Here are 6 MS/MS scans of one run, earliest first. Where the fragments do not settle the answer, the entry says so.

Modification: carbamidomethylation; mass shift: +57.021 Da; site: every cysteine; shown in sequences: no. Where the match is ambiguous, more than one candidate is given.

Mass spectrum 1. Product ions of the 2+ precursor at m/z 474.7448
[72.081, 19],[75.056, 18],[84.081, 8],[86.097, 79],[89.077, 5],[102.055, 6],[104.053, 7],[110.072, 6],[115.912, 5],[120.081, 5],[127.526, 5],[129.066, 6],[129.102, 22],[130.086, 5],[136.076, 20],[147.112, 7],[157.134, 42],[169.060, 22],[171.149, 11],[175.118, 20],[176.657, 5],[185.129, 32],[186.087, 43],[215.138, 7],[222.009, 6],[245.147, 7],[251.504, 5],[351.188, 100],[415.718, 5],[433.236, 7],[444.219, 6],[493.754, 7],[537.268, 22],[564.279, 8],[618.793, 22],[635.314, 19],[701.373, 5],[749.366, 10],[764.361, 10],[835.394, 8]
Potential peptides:
- LAEAMGTAGK (98%)
PTMs: none
Explained intensity: 40%
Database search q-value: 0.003
Protein: Uncharacterized protein (PSYICH_LOCUS2812, A0A9P0CJH3)
Ions assigned:
[72.081, 19] [n/a],[75.056, 18] [n/a],[84.081, 8] [imm K-NH3],[86.097, 79] [imm L/I],[89.077, 5] [n/a],[102.055, 6] [imm E],[104.053, 7] [imm M],[110.072, 6] [n/a],[115.912, 5] [n/a],[120.081, 5] [n/a],[127.526, 5] [n/a],[129.066, 6] [n/a],[129.102, 22] [y1-H2O],[130.086, 5] [y1-NH3],[136.076, 20] [n/a],[147.112, 7] [y1],[157.134, 42] [a2],[169.060, 22] [n/a],[171.149, 11] [n/a],[175.118, 20] [n/a],[176.657, 5] [n/a],[185.129, 32] [b2],[186.087, 43] [n/a],[215.138, 7] [n/a],[222.009, 6] [n/a],[245.147, 7] [n/a],[251.504, 5] [n/a],[351.188, 100] [n/a],[415.718, 5] [n/a],[433.236, 7] [y5],[444.219, 6] [n/a],[493.754, 7] [n/a],[537.268, 22] [n/a],[564.279, 8] [y6],[618.793, 22] [n/a],[635.314, 19] [y7],[701.373, 5] [n/a],[749.366, 10] [n/a],[764.361, 10] [y8],[835.394, 8] [y9]

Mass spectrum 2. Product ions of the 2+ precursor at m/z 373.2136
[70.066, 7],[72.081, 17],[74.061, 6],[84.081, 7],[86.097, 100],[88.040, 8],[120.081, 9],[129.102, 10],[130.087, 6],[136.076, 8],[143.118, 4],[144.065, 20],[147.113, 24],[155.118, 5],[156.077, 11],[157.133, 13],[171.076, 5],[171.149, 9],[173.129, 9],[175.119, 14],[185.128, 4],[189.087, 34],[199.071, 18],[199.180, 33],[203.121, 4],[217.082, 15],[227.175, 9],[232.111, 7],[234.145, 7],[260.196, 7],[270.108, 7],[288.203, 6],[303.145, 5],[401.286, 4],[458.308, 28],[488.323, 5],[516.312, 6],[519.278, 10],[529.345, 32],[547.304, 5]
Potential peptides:
- DTAGLLR (90%)
PTMs: none
Explained intensity: 58%
Ions assigned:
[70.066, 7] [n/a],[72.081, 17] [n/a],[74.061, 6] [imm T],[84.081, 7] [n/a],[86.097, 100] [imm L/I],[88.040, 8] [a1],[120.081, 9] [n/a],[129.102, 10] [n/a],[130.087, 6] [n/a],[136.076, 8] [n/a],[143.118, 4] [n/a],[144.065, 20] [n/a],[147.113, 24] [n/a],[155.118, 5] [n/a],[156.077, 11] [n/a],[157.133, 13] [n/a],[171.076, 5] [n/a],[171.149, 9] [n/a],[173.129, 9] [n/a],[175.119, 14] [y1],[185.128, 4] [n/a],[189.087, 34] [a2],[199.071, 18] [b2-H2O],[199.180, 33] [internal-LL-CO],[203.121, 4] [n/a],[217.082, 15] [b2],[227.175, 9] [internal-LL],[232.111, 7] [n/a],[234.145, 7] [n/a],[260.196, 7] [n/a],[270.108, 7] [b3-H2O],[288.203, 6] [y2],[303.145, 5] [n/a],[401.286, 4] [y3],[458.308, 28] [y4],[488.323, 5] [n/a],[516.312, 6] [n/a],[519.278, 10] [n/a],[529.345, 32] [y5],[547.304, 5] [n/a]

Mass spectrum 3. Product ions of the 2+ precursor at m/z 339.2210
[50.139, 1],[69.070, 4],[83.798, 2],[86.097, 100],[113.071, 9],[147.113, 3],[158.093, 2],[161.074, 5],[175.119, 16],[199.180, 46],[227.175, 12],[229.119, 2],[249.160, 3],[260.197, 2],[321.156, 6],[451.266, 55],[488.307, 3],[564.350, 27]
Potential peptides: none found

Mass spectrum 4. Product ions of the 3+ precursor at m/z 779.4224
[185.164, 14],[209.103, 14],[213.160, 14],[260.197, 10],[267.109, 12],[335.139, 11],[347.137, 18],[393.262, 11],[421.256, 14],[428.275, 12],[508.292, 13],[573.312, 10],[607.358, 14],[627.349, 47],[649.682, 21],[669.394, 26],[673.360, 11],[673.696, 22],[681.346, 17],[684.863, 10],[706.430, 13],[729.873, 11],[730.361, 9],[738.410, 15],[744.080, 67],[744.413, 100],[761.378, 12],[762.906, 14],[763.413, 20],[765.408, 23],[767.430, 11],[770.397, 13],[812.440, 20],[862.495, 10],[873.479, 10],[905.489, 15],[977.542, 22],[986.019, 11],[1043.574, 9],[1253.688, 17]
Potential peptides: no confident match

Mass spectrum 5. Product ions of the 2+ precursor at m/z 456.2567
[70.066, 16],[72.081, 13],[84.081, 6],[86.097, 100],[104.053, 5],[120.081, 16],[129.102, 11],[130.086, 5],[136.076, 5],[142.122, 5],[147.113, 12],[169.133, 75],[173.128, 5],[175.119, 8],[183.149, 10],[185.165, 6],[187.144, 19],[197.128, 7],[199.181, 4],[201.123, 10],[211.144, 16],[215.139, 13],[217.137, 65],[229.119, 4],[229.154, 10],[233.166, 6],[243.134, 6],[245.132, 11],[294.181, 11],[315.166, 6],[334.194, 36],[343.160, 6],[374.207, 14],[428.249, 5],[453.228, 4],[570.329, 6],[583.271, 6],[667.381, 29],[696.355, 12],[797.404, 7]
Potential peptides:
- LMPLYFK (35%)
Ions assigned:
[70.066, 16] [imm P],[72.081, 13] [n/a],[84.081, 6] [imm K-NH3],[86.097, 100] [imm L/I],[104.053, 5] [imm M],[120.081, 16] [imm F],[129.102, 11] [y1-H2O],[130.086, 5] [y1-NH3],[136.076, 5] [imm Y],[142.122, 5] [n/a],[147.113, 12] [y1],[169.133, 75] [n/a],[173.128, 5] [n/a],[175.119, 8] [n/a],[183.149, 10] [internal-PL-CO],[185.165, 6] [n/a],[187.144, 19] [n/a],[197.128, 7] [n/a],[199.181, 4] [n/a],[201.123, 10] [n/a],[211.144, 16] [internal-PL],[215.139, 13] [n/a],[217.137, 65] [a2],[229.119, 4] [n/a],[229.154, 10] [n/a],[233.166, 6] [n/a],[243.134, 6] [n/a],[245.132, 11] [b2],[294.181, 11] [y2],[315.166, 6] [n/a],[334.194, 36] [y5²⁺],[343.160, 6] [n/a],[374.207, 14] [internal-PLY],[428.249, 5] [n/a],[453.228, 4] [n/a],[570.329, 6] [y4],[583.271, 6] [n/a],[667.381, 29] [y5],[696.355, 12] [n/a],[797.404, 7] [n/a]

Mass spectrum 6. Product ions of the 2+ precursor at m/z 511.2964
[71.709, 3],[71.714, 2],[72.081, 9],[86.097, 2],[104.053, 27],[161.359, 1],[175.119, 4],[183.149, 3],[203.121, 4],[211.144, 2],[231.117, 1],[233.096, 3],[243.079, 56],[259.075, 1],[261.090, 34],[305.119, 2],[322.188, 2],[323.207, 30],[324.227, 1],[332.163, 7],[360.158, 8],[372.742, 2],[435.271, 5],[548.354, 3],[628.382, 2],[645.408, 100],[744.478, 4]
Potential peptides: not identified

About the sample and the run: In terms of species, the sample is from Psylliodes chrysocephalus. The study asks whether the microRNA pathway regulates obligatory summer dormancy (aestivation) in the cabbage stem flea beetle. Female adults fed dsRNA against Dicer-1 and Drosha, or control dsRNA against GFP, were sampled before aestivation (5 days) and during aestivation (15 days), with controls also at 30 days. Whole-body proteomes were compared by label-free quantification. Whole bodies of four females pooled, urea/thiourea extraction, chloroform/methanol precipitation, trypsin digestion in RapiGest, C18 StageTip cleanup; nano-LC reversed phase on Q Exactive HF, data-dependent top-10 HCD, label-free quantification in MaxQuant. Conditions of this sample: material: whole body, adult females (pool of 4). The protease here was trypsin. The peptide ions were fragmented by HCD.